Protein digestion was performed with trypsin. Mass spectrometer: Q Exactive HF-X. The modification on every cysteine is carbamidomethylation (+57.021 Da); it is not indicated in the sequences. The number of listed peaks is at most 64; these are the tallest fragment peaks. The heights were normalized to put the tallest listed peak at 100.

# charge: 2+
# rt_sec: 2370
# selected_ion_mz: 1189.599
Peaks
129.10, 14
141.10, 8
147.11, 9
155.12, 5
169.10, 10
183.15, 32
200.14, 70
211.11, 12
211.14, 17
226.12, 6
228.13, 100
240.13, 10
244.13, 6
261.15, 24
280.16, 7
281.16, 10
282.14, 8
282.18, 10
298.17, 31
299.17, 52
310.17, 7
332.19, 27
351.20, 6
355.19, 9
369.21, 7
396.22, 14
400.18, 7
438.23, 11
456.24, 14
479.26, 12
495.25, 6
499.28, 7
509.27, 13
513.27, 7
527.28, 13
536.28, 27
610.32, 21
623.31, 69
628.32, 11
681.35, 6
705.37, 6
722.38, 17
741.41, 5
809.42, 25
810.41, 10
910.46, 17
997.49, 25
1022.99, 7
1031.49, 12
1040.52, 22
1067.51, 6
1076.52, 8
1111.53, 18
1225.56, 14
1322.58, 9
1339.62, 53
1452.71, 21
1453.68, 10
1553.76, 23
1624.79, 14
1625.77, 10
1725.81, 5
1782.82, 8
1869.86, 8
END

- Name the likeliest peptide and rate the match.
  {"NIAPISGTATINNNSTSVSGFANK": "99%"}

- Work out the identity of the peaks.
  228.13 (b(2)), 200.14 (a(2)), 623.31 (y(6)), 1339.62 (y(13)), 299.17 (b(3)), 183.15 (int(PI-CO)), 298.17 (int(PIS)), 536.28 (y(5)), 332.19 (y(3)), 997.49 (y(10)), 809.42 (y(8)), 261.15 (y(2)), 1553.76 (y(15)), 1040.52 (y(21)²⁺), 1452.71 (y(14)), 1111.53 (y(11)), 211.14 (int(PI)), 722.38 (y(7)), 910.46 (y(9)), 1624.79 (y(16)), 1225.56 (y(12)), 456.24 (int(PISGT)), 396.22 (b(4)), 129.10 (y(1)-H2O), 527.28 (int(PISGTA)), 211.11 (b(2)-NH3), 479.26 (y(4)), 169.10 (int(AP)), 282.18 (int(IAP)), 281.16 (b(3)-H2O), 147.11 (y(1)), 355.19 (int(PISG)), 1322.58 (y(13)-NH3), 1869.86 (y(19)), 141.10 (int(AP-CO)), 282.14 (b(3)-NH3), 369.21 (int(APIS)), 280.16 (int(PIS-H2O)), 244.13 (y(2)-NH3), 1067.51 (y(22)-NH3²⁺)

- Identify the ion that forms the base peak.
  Assignment for m/z 228.13: b(2), i.e. the first 2 residues (NI), charge 1+.

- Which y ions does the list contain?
  y1, y2, y3, y4, y5, y6, y7, y8, y9, y10, y11, y12, y13, y14, y15, y16, y19 and y21.